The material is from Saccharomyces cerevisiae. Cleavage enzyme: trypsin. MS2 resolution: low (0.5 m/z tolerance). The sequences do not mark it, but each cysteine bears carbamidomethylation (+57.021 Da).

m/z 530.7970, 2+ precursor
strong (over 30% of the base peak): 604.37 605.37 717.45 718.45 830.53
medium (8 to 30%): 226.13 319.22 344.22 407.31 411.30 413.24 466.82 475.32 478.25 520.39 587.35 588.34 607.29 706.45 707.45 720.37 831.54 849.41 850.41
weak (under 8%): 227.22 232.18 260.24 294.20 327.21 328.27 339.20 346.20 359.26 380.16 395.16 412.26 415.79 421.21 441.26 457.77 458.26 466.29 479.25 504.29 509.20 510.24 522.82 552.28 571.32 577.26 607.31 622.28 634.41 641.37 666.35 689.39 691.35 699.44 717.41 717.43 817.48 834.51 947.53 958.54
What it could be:
* ETILENTLK (99%)
PTMs: none
Calculated mass: 1059.5812 Da
Error: -1.6 ppm
Matched intensity: 49%
Bonds covered: 6 of 8
Species: Saccharomyces cerevisiae
Measured neutral mass: 1059.579 Da
Identified fragments: y2 = 260.24, b3 = 344.22, y6++ = 359.26, y7++ = 415.79, y4-NH3 = 458.26, y8++ = 466.29, y4 = 475.32, y5-NH3 = 587.35, y5 = 604.37, y5 13C = 605.37, y6-H2O = 699.44, y6 = 717.45, y6 13C = 718.45, y7 = 830.53